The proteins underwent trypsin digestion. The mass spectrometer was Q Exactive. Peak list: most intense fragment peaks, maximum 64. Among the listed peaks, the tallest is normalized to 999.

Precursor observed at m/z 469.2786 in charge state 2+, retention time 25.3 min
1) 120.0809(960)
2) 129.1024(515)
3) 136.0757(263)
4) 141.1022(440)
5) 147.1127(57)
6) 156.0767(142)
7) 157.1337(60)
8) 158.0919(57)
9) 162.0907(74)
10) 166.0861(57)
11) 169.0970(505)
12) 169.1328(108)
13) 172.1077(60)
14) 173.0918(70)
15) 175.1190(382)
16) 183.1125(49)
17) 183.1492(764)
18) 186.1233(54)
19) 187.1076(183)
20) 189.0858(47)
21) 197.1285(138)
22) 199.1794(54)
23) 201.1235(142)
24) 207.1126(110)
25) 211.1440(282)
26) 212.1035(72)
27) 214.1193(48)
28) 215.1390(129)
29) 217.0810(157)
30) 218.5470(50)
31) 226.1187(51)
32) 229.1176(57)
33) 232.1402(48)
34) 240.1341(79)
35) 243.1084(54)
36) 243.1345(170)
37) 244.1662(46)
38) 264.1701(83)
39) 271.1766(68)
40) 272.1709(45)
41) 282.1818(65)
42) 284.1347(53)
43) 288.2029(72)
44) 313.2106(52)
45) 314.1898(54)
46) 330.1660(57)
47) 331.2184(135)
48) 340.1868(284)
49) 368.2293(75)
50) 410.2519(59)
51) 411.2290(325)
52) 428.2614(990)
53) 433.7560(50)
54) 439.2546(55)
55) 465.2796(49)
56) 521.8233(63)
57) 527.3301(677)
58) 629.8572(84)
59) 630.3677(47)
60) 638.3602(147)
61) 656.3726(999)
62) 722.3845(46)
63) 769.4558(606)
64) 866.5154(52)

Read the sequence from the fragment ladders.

Given a precursor m/z of 469.2786 and a charge of 2+, the neutral mass equals 936.543 Da.

y series from the C-terminal end, starting value H2O + H+ (19.018):
y1 175.1190: +156.1012 = R
y2 232.1402: +57.0212 = G
y4 428.2614: +196.1212 = a gap that fits P + V (order open)
y5 527.3301: +99.0687 = V
y6 656.3726: +129.0425 = E
y7 769.4558: +113.0832 = L/I
y8 866.5154: +97.0596 = P
Intact peptide (MH+) less the final y ion: 71.03 = A

b-ion series, N-terminus onward, starting at 1.007 (a proton):
b2 169.0970: +168.0897 = a gap that fits A + P (order open)
b3 282.1818: +113.0848 = L/I

These singly charged ions give only part of the sequence: APLEV<gap 196.1212>GR. I and L are not distinguished.

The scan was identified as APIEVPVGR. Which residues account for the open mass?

- PV: calculated 196.121, observed 196.1212
Peptide mass: 936.539 Da (calculated).

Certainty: confident
Ions assigned:
a2	141.1022
y1-NH3	158.0919
b2	169.0970
internal-VP-CO	169.1328
y1	175.1190
internal-PI-CO	183.1492
internal-VP	197.1285
internal-EV-CO	201.1235
internal-PI	211.1440
internal-IE-CO	215.1390
internal-EV	229.1176
y2	232.1402
internal-IE	243.1345
y5++	264.1701
b3	282.1818
internal-PIE	340.1868
y4-H2O	410.2519
y4	428.2614
y8++	433.7560
internal-PIEV	439.2546
y5	527.3301
y6-H2O	638.3602
y6	656.3726
y7	769.4558
y8	866.5154